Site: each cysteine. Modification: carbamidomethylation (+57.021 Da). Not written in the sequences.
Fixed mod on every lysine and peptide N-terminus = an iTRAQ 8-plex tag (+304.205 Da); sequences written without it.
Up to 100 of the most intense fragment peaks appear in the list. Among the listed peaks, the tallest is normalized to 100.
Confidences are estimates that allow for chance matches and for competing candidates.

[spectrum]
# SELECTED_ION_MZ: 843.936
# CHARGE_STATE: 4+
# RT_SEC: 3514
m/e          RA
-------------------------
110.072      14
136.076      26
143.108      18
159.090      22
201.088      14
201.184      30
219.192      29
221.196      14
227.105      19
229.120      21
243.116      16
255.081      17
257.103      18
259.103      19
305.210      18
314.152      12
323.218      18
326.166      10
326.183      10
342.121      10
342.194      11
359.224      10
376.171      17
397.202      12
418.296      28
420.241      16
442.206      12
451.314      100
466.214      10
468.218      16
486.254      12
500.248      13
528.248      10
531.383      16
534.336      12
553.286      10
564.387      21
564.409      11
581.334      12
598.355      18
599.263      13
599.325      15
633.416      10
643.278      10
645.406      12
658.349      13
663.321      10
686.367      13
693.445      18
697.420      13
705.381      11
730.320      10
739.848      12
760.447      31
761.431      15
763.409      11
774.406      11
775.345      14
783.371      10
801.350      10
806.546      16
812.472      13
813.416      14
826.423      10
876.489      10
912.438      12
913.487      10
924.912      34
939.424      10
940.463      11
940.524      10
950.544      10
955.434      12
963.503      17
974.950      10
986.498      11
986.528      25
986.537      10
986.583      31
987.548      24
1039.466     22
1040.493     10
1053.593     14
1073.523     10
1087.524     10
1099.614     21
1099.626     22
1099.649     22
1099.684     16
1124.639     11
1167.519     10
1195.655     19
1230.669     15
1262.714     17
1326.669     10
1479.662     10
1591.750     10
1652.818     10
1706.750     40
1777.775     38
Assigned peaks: y1 (451.314); y2 (598.355); y3 (697.420); y5 (940.524); y6 (1053.593); y7 (1124.639); y8 (1195.655); y12++ (826.423); b1 (418.296); b2 (531.383); b4 (760.447); b6 (986.537); b7 (1099.626); b8 (1230.669); y2-NH3 (581.334); internal PEVMA (528.248); intact tag (305.210)
Ranking:
1) ILNDPELMAAFSDPEVMAALQDVM(ox)K | 0.99
Modifications: oxidation on M24
Theoretical neutral mass: 3371.7276 Da
Share of listed intensity explained: 22%
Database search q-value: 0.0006

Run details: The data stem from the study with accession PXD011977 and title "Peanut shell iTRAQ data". The sample was obtained from Arachis hypogaea. The sample: run type: fraction series; material: shell; extract: high-pH reversed-phase peptide fraction; itraq channels: mixed treatment conditions. The protein sample was treated with trypsin for digestion. Analysis was carried out on TripleTOF 5600.